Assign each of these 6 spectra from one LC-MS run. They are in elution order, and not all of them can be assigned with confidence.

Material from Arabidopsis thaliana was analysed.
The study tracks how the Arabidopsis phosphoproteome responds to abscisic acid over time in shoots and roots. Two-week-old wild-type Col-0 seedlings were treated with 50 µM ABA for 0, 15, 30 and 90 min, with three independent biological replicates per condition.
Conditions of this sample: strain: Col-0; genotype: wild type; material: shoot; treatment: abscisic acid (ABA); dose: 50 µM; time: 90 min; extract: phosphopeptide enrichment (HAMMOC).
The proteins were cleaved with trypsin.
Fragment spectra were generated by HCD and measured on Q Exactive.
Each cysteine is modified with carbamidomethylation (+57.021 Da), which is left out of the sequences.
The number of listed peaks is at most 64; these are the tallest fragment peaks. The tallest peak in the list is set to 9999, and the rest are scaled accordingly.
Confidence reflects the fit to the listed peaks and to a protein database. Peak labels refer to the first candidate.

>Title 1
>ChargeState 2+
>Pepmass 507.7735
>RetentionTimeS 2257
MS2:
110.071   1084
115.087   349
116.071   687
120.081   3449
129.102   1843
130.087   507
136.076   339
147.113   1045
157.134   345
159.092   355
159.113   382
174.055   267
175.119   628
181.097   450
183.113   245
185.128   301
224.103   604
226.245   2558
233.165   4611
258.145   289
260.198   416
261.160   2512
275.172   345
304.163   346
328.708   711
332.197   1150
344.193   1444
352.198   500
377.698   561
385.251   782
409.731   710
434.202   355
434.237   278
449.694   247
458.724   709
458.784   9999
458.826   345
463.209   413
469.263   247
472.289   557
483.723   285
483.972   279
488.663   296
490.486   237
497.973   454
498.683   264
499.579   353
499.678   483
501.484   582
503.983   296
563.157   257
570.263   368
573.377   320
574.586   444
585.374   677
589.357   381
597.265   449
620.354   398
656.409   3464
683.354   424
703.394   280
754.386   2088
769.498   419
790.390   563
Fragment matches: 147.113 y1 +K, 275.172 y2 +Q, 570.263 y4 +KS(+79.97), 683.354 y5 +L, 754.386 y6 +A, 377.698 y6²⁺, 434.237 y7²⁺ +L, 261.160 b2 +FL, 332.197 b3 +A, 573.377 b5 +LK, 129.102 y1-H2O, 130.087 y1-NH3, 258.145 y2-NH3, 344.193 y3-H3PO4, 472.289 y4-H3PO4, 585.374 y5-H3PO4, 656.409 y6-H3PO4, 328.708 y6-H3PO4²⁺, 769.498 y7-H3PO4, 385.251 y7-H3PO4²⁺, 233.165 a2, 458.784 prec-H3PO4²⁺, 157.134 int LA-CO, 185.128 int LA, 120.081 immonium F
Putative peptide: FLALKS(+79.97)QK [99%]

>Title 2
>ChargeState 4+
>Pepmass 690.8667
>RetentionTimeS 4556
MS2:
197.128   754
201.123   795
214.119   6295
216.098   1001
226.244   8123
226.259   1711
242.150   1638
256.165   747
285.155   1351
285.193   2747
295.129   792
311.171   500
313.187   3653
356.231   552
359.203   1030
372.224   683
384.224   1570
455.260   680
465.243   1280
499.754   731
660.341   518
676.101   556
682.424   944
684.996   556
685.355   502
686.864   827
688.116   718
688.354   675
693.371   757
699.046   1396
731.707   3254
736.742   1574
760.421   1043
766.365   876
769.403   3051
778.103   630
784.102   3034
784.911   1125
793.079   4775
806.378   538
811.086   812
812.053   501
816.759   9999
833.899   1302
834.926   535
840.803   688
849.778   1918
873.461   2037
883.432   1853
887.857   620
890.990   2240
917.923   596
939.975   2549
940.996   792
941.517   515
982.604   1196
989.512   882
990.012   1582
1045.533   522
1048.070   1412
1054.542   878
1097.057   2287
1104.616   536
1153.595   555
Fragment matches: none made
Putative peptide: unassigned

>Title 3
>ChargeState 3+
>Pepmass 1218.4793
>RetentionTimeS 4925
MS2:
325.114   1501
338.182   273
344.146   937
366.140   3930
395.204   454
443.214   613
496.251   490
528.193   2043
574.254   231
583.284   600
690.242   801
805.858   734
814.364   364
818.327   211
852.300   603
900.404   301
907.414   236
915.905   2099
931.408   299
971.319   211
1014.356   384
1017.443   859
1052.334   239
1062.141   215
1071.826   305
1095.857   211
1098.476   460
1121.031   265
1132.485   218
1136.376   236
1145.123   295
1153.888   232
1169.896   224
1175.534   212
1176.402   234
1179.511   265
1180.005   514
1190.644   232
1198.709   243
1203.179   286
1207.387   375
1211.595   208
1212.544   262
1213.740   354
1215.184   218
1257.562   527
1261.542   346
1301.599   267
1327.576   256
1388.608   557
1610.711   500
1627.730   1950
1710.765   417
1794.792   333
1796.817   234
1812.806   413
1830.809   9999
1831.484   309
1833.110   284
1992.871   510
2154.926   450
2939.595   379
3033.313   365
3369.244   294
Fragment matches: none made
Putative peptide: unassigned

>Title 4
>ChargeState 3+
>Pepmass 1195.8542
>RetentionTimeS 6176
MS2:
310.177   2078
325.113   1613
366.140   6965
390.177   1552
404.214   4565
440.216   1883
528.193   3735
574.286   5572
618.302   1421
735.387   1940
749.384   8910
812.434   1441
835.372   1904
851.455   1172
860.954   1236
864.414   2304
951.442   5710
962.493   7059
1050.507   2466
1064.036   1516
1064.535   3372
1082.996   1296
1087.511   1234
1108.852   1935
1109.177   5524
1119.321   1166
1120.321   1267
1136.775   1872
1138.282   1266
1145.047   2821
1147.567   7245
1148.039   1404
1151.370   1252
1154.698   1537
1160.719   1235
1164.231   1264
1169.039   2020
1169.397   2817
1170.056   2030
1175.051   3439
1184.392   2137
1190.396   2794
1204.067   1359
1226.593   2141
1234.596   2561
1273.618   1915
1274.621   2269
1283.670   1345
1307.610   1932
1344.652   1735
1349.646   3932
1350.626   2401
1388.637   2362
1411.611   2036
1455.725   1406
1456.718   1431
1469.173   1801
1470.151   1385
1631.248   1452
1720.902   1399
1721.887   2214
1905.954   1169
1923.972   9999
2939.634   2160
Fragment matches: none made
Putative peptide: none found

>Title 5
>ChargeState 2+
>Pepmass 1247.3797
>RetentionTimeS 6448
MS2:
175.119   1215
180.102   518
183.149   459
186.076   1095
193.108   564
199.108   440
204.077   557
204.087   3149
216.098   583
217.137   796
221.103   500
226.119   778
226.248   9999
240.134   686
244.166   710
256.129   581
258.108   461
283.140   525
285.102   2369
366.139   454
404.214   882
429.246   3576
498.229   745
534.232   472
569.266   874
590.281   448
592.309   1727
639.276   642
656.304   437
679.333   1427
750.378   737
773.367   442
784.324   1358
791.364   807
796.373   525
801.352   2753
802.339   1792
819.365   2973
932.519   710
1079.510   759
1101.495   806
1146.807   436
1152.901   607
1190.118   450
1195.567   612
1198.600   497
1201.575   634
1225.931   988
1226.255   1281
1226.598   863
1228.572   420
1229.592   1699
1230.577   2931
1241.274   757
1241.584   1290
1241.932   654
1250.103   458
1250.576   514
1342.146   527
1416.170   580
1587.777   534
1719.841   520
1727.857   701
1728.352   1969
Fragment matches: none made
Putative peptide: none found

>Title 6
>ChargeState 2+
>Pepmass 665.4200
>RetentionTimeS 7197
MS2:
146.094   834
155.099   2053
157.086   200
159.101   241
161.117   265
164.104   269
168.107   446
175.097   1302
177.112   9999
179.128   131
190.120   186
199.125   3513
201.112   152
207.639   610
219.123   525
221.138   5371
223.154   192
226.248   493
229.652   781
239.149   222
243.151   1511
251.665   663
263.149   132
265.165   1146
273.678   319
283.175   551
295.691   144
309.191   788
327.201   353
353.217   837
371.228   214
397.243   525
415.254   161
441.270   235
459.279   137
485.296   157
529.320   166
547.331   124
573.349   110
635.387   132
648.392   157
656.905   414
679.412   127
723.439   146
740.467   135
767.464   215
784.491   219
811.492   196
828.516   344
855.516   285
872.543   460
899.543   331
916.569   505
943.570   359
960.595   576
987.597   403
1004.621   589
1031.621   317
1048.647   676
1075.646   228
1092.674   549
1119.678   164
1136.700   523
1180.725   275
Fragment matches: none made
Putative peptide: no confident match